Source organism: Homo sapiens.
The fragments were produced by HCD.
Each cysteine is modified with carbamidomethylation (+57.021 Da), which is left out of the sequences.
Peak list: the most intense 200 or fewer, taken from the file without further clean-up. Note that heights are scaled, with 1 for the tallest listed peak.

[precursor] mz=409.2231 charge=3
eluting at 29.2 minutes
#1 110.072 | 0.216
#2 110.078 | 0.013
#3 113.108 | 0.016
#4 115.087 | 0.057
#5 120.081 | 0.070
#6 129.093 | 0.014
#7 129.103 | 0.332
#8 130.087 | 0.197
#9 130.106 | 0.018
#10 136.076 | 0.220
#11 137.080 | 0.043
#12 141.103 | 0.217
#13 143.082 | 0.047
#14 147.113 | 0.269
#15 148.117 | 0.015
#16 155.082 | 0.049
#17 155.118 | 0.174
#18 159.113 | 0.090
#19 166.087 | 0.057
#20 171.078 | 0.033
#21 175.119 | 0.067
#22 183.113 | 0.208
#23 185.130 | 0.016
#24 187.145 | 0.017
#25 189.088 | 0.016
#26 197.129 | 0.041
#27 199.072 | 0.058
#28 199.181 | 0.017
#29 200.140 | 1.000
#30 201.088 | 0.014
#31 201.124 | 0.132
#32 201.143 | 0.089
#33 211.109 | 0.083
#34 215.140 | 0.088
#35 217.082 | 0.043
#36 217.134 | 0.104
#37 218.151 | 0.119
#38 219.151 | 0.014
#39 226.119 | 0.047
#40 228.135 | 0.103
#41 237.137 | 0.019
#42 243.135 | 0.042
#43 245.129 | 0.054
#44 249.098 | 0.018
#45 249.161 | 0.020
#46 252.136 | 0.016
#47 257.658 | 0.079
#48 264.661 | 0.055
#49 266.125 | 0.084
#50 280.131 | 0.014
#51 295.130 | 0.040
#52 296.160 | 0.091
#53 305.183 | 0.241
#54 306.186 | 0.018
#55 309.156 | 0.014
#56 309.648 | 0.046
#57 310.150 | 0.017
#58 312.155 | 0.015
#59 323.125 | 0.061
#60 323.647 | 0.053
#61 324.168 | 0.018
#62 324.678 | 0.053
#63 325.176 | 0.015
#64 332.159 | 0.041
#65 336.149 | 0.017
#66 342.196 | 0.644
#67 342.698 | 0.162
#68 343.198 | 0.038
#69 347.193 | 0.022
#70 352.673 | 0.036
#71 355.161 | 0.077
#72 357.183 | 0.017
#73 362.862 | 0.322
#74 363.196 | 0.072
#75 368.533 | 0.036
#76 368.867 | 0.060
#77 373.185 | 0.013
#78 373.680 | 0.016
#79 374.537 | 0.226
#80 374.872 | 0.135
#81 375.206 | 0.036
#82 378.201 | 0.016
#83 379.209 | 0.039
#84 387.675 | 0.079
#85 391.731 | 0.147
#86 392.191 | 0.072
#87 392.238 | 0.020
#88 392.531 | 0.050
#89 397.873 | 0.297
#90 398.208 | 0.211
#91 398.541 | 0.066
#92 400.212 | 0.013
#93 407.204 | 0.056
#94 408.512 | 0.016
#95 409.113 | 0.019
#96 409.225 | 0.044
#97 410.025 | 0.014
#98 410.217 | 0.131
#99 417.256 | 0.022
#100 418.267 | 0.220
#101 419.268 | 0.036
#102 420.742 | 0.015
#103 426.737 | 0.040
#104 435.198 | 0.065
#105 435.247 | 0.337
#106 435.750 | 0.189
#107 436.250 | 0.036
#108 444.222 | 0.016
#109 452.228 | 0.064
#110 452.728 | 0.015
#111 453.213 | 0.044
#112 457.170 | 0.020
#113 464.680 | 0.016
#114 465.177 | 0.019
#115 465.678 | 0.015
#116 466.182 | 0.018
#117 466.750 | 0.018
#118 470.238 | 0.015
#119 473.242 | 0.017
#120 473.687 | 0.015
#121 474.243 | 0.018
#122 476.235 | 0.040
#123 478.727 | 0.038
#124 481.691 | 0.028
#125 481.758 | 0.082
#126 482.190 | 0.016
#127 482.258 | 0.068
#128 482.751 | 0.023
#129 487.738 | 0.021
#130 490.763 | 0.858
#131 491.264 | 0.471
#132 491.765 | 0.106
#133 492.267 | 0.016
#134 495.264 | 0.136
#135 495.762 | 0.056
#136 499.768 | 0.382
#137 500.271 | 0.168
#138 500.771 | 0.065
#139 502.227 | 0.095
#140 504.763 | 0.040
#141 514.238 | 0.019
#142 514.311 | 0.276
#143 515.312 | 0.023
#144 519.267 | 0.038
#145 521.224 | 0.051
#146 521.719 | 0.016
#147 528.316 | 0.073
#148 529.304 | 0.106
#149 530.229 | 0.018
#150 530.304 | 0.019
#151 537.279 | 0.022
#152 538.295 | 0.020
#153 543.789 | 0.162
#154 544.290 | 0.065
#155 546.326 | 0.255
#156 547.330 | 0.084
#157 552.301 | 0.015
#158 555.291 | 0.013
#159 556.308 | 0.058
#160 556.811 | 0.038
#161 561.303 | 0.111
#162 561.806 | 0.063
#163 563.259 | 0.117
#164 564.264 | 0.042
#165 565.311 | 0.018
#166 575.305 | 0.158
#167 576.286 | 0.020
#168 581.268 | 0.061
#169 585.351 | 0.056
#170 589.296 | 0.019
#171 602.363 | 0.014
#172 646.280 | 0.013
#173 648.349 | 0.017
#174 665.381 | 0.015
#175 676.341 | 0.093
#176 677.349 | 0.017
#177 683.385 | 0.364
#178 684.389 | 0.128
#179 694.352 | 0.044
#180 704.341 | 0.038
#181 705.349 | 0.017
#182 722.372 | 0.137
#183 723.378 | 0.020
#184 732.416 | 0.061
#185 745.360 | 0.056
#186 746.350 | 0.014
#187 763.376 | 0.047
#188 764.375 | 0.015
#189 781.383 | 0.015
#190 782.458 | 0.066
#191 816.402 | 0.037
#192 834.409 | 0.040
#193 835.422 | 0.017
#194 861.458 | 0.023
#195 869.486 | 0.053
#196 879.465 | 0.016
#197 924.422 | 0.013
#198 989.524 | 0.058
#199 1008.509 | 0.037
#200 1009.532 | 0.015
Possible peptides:
1) NIESVHQISAK, probability 99%
Formula: C52H88N16O18; Calculated monoisotopic mass: 1224.6463 Da; Precursor error: +1.0 ppm; Protein: Rho guanine nucleotide exchange factor 38 (ARHGEF38, Q9NXL2); Location: 140-150; Observed mass: 1224.647 Da; Order taken from the database: none
Peak identities:
147.113,y1
218.151,y2
305.183,y3
418.267,y4
546.326,y5
683.385,y6
342.196,y6^2
782.458,y7
391.731,y7^2
869.486,y8
435.247,y8^2
499.768,y9^2
556.308,y10^2
228.135,b2
1008.509,b9
504.763,b9^2
129.103,y1-18
130.087,y1-17
201.124,y2-17
528.316,y5-18
529.304,y5-17
264.661,y5-18^2
665.381,y6-18
426.737,y8-17^2
490.763,y9-18^2
211.109,b2-17
332.159,b6-17^2
200.140,a2
409.225,parent^3
189.088,int(ES-28)
199.072,int(ES-18)
215.140,int(IE-28)
217.082,int(ES)
237.137,int(VH)
243.135,int(IE)
266.125,int(HQ)
324.168,int(SVH)
379.209,int(HQI)
452.228,int(SVHQ)
453.213,int(ESVH)
110.072,Imm-H
130.106,y1-18+i
148.117,y1+i
201.143,a2+i
306.186,y3+i
342.698,y6^2+i
343.198,y6^2+2i
419.268,y4+i
435.750,y8^2+i
436.250,y8^2+2i
491.264,y9-18^2+i
491.765,y9-18^2+2i
492.267,y9-18^2+3i
500.271,y9^2+i
500.771,y9^2+2i
530.304,y5-17+i
547.330,y5+i
556.811,y10^2+i
684.389,y6+i